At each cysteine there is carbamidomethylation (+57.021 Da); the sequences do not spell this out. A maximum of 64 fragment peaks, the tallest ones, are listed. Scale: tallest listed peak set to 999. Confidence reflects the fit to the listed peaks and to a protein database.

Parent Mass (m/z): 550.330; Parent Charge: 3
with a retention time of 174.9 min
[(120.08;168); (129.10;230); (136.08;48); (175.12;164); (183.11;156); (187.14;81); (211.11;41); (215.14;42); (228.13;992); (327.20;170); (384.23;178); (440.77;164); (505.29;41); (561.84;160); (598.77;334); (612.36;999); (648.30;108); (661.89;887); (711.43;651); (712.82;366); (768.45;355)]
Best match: LNVVTLELPPLRER - high, 99%
Mods: none | Elemental formula: C74H129N21O21 | Matched intensity: 78% | Protein's organism: Pseudomonas putida
Fragment ions: y1 at 175.12, internal TL-CO at 187.14, b2-NH3 at 211.11, internal TL at 215.14, b2 at 228.13, b3 at 327.20, y6 2+ at 384.23, y7 2+ at 440.77, y8 2+ at 505.29, y9 2+ at 561.84, y10 2+ at 612.36, y11 2+ at 661.89, y12 2+ at 711.43, y13 2+ at 768.45

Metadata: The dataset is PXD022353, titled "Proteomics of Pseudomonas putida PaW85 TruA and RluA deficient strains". The sample was prepared from Pseudomonas putida KT2440. The sample: strain: PaW85 (KT2440 isogenic); material: whole cells; genotype: truA deletion; medium: M9 glucose + casamino acids; time: mid-log phase. Proteins were subjected to digestion with trypsin. What were the spectra measured on? LTQ Orbitrap XL.